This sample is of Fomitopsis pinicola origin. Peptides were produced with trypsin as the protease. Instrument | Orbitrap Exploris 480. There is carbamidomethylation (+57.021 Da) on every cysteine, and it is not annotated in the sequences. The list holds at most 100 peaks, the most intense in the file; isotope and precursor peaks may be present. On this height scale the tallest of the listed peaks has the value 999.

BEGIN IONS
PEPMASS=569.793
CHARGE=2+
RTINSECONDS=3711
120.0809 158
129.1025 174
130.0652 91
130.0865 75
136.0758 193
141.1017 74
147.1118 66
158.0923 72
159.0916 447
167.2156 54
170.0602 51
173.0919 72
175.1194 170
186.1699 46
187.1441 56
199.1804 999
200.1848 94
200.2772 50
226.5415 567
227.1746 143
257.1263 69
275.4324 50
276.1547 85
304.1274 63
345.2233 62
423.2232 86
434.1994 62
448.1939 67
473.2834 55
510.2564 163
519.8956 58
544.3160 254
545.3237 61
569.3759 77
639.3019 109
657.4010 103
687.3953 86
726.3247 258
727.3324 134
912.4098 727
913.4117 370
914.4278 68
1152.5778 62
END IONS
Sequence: LIWSESFEK
Confidence: 0.99
Runners-up: none close
Calculated mass: 1137.5706 Da
Share of listed intensity explained: 61%
Bond coverage: 7 of 8
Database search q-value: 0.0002
Stretches of unproven order: none
Assigned peaks: 199.1804 = a2, 912.4098 = y7, 159.0916 = immonium W, 913.4117 = y7 iso1, 726.3247 = y6, 129.1025 = y1-H2O, 510.2564 = y4, 120.0809 = immonium F, 227.1746 = b2, 727.3324 = y6 iso1, 639.3019 = y5, 200.1848 = a2 iso1, 423.2232 = y3, 276.1547 = y2, 130.0865 = y1-NH3, 448.1939 = y7-NH3^2+, 147.1118 = y1
Likely co-fragmented peptide: EAVNAAYETTLAQGLR, 3+, precursor 569.63. Ions: 175.1194 = y1, 345.2233 = y3, 473.2834 = y4, 544.3160 = y5, 657.4010 = y6